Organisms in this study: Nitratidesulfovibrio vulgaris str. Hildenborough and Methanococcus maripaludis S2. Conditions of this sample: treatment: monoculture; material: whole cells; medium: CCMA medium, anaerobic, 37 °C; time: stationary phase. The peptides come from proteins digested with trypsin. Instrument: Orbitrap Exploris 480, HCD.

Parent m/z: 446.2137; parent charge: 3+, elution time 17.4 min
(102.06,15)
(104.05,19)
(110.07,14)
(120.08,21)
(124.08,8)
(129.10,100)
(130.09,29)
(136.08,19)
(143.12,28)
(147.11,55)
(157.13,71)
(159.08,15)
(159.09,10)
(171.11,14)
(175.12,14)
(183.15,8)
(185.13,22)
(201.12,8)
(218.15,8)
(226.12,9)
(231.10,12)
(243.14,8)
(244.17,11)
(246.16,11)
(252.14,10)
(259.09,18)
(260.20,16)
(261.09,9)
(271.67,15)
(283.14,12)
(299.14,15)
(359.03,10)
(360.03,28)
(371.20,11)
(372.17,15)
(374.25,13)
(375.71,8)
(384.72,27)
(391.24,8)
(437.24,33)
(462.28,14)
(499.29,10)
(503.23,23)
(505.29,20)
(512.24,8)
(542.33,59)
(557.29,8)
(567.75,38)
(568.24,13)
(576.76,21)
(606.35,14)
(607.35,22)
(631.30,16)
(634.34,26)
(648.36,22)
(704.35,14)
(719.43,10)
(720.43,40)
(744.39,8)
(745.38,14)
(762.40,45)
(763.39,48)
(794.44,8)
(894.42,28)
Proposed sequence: ALEEMEEMKAR
Assignment confidence: near certain
Modified residues: none | Elemental formula: C54H93N15O20S2 | Mass error: +2.2 ppm | Matched intensity: 26% | Backbone bonds with an ion: 8 of 10 | Neutral mass: 1335.619 Da | Residues the ladder does not order: A1-L2, M5-E6
Assigned peaks:
102.06	Imm-E
104.05	Imm-M
157.13	a2
175.12	y1
185.13	b2
246.16	y2
374.25	y3
503.23	y8-H2O(2+)
505.29	y4
512.24	y8(2+)
567.75	y9-H2O(2+)
568.24	y9-NH3(2+)
576.76	y9(2+)
634.34	y5
894.42	y7